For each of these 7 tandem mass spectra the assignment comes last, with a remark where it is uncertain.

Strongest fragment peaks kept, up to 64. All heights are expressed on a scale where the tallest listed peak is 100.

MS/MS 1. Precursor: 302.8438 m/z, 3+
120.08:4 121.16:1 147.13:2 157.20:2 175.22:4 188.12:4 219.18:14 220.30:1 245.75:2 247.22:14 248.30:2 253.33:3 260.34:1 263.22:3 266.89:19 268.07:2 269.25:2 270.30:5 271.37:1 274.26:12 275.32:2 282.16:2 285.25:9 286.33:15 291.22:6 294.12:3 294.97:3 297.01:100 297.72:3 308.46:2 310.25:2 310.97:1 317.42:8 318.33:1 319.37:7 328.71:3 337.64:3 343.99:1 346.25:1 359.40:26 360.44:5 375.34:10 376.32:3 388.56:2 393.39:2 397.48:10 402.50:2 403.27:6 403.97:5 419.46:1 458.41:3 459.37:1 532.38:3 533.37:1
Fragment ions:
120.08  imm F
175.22  y1+
266.89  b4++
274.26  y2+
297.01  parent-H2O+++
375.34  y3+
376.32  y3+ 13C
403.27  b3+
532.38  b4+
533.37  b4+ 13C
Ranked matches:
- RVFETVR, probability 75%

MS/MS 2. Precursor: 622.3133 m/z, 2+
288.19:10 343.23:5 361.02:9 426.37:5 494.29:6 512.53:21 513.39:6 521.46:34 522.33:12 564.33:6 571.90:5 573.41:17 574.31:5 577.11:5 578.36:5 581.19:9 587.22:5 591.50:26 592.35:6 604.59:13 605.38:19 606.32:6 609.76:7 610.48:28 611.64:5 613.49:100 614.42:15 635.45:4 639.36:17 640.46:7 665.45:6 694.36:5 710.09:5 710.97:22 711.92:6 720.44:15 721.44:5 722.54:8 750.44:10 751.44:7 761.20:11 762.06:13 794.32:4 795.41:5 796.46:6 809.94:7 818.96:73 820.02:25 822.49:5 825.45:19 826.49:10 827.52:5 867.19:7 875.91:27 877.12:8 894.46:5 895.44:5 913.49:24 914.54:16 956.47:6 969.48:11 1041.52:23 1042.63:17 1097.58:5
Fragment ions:
494.29  b4+
521.46  y8++
571.90  y9++
613.49  parent-H2O++
635.45  y5+
694.36  a6+
722.54  b6+
750.44  y6+
895.44  y7-H2O+
913.49  y7+
914.54  y7+ 13C
1041.52  y8+
1042.63  y8+ 13C
1097.58  b9+
Ranked matches:
- TTQYDIDLFK, probability 99%

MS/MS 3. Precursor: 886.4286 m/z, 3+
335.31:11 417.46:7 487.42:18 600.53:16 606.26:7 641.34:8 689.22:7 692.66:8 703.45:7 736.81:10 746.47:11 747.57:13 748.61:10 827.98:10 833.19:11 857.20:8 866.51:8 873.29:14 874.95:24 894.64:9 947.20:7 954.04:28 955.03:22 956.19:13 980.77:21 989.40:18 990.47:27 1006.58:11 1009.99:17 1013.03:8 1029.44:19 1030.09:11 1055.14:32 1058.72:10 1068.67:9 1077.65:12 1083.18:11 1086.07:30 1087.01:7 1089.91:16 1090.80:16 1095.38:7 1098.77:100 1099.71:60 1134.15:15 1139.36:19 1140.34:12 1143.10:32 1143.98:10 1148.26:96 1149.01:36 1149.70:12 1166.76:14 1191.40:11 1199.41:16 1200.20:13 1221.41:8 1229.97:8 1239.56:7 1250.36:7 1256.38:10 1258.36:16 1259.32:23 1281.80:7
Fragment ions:
641.34  b13++
746.47  y15++
954.04  y19++
989.40  y20++
1055.14  b22++
1098.77  b23++
1166.76  b12+
1256.38  b26++
1281.80  b13+
Ranked matches:
- LHSPASSASTARDSGPSEGNAESSVKK, probability 90%

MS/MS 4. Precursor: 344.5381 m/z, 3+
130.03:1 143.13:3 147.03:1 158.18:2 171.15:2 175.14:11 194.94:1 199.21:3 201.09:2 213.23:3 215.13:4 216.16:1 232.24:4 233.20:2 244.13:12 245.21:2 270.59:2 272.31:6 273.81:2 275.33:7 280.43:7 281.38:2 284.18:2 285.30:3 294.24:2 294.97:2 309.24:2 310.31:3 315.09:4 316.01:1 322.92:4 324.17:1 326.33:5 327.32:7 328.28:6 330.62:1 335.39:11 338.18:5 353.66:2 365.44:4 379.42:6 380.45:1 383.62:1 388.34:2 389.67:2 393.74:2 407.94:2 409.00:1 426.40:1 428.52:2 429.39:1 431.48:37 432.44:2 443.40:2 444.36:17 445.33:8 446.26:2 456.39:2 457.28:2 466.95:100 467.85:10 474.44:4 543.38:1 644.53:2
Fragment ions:
275.33  y2+
379.42  b7++
431.48  y3+ or y7++
443.40  b8++
466.95  y8++
Ranked matches:
- VAMEGLRKK, probability 95%

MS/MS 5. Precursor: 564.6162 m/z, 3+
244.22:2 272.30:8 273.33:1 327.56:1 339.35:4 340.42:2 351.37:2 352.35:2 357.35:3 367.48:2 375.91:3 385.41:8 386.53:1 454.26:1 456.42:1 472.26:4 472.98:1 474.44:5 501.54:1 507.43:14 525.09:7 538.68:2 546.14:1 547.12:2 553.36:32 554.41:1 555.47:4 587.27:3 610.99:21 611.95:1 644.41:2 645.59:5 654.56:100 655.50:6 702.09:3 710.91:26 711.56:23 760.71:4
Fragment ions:
244.22  a3+
272.30  b3+
357.35  a4+
375.91  y6++
385.41  b4+
386.53  b4+ 13C
472.26  b5+
474.44  y13+++
507.43  y14+++
525.09  y9++
553.36  y10++
587.27  b6+
610.99  y11++
654.56  y12++
702.09  y13-H2O++
710.91  y13++
760.71  y14++
Ranked matches:
- GDVISDGPSNPHDILR, probability 99%

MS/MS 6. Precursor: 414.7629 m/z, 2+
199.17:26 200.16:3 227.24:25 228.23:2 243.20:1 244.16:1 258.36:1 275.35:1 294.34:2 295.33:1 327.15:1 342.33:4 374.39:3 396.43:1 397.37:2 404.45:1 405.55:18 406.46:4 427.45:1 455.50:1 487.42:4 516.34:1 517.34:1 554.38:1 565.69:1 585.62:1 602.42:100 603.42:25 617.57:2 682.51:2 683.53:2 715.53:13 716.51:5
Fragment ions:
199.17  a2+
227.24  b2+
342.33  b3+
374.39  y3+
405.55  parent-H2O++
487.42  y4+
602.42  y5+
603.42  y5+ 13C
715.53  y6+
716.51  y6+ 13C
Ranked matches:
- LLDLVQK, probability 99%

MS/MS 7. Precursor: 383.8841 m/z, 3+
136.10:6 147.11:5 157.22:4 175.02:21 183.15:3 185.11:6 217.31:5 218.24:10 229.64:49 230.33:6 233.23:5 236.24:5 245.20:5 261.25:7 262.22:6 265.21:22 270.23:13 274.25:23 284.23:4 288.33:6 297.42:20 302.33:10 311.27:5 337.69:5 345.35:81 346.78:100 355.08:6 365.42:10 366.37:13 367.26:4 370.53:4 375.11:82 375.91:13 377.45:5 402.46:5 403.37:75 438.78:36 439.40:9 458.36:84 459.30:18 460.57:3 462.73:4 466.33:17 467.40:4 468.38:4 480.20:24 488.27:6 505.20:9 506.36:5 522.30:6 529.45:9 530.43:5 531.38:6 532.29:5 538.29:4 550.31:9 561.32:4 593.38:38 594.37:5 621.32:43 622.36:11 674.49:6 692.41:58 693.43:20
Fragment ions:
136.10  imm Y
175.02  y1+
229.64  y4++
265.21  b5++
270.23  y2-H2O+
288.33  y2+
311.27  y5++
345.35  y3+
346.78  b6++
403.37  b7++
458.36  y4+
459.30  y4+ 13C
529.45  b5+
621.32  y5+
622.36  y5+ 13C
692.41  b6+
693.43  b6+ 13C
Ranked matches:
- SRSTPYLGLR, probability 98%

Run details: The protease used was trypsin. The fragment scans are low resolution (about ±0.5 m/z).